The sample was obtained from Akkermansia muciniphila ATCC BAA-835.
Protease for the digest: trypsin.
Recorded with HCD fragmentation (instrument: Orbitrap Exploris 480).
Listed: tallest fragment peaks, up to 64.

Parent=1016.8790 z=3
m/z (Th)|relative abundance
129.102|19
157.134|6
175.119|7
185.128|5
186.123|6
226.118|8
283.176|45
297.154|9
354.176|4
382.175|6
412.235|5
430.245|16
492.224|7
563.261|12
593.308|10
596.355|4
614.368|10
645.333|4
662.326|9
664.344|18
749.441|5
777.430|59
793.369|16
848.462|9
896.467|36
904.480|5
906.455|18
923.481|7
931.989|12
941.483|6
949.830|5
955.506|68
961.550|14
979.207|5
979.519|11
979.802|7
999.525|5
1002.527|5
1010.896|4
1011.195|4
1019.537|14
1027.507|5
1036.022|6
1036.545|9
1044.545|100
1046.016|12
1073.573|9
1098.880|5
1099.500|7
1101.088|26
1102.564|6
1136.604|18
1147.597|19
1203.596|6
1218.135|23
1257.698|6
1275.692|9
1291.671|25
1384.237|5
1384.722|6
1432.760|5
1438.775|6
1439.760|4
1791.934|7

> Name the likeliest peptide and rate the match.
LAPGKFYALPQAPQQYKQLLMVAGMER, secure, 99%

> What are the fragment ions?
157.134  a2
175.119  y1
185.128  b2
186.123  int. GK
226.118  int. PQ
283.176  int. PGK
297.154  int. PQA
354.176  int. PQQ
382.175  int. FYA
430.245  int. PGKF
492.224  y4
563.261  y5
593.308  int. PGKFY
596.355  b6-H2O
614.368  b6
645.333  int. PQQYK
662.326  y6
664.344  int. PGKFYA
749.441  a7
777.430  b7
793.369  y7
848.462  b8
896.467  y15++
906.455  y8
923.481  y16-NH3++
931.989  y16++
955.506  y25+++
961.550  b9
1011.195  precursor-NH3+++
1019.537  y9
1036.022  y18-NH3++
1044.545  y18++
1101.088  y19++
1136.604  y20++
1147.597  y10
1218.135  y21++
1257.698  b12
1275.692  y11
1291.671  y22++
1384.237  y24++
1432.760  y25++
1438.775  y12
1791.934  y15